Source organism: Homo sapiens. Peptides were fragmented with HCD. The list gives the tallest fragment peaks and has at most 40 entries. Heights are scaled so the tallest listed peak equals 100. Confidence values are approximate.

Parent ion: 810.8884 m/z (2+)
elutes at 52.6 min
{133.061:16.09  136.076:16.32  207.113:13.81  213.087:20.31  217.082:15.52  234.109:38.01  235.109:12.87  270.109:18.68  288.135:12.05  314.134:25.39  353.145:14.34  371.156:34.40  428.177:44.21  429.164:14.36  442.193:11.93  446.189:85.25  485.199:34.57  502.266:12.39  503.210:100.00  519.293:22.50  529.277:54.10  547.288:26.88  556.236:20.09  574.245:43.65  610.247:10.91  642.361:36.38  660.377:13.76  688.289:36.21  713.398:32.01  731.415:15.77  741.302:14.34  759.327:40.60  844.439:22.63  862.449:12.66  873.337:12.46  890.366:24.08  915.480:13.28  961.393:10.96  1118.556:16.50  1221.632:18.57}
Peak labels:
| m/z | ion |
|---|---|
| 133.061 | y1 |
| 234.109 | y2 |
| 446.189 | y4 |
| 503.210 | y5 |
| 574.245 | y6 |
| 688.289 | y7 |
| 759.327 | y8 |
| 890.366 | y9 |
| 547.288 | b6 |
| 660.377 | b7 |
| 731.415 | b8 |
| 862.449 | b9 |
| 1118.556 | b12 |
| 217.082 | y2-NH3 |
| 428.177 | y4-H2O |
| 429.164 | y4-NH3 |
| 485.199 | y5-H2O |
| 556.236 | y6-H2O |
| 873.337 | y9-NH3 |
| 288.135 | b3-H2O |
| 529.277 | b6-H2O |
| 642.361 | b7-H2O |
| 713.398 | b8-H2O |
| 844.439 | b9-H2O |
| 915.480 | b10-H2O |
| 519.293 | a6 |
| 213.087 | int(PD) |
| 270.109 | int(GPD) |
| 314.134 | int(PDT) |
| 371.156 | int(GPDT) |
Assignment: FTGAGILAMANAGPDTN
P(correct): 99%
Next best: -
Modifications: none
Formula: C69H109N19O24S
Calculated mass: 1619.7614 Da
Mass error: +0.5 ppm
Share of listed intensity explained: 87%
Bonds covered: 10 of 16
Protein's organism: Homo sapiens
Precursor neutral mass: 1619.762 Da
Stretches of unproven order: F1-I6, P14-D15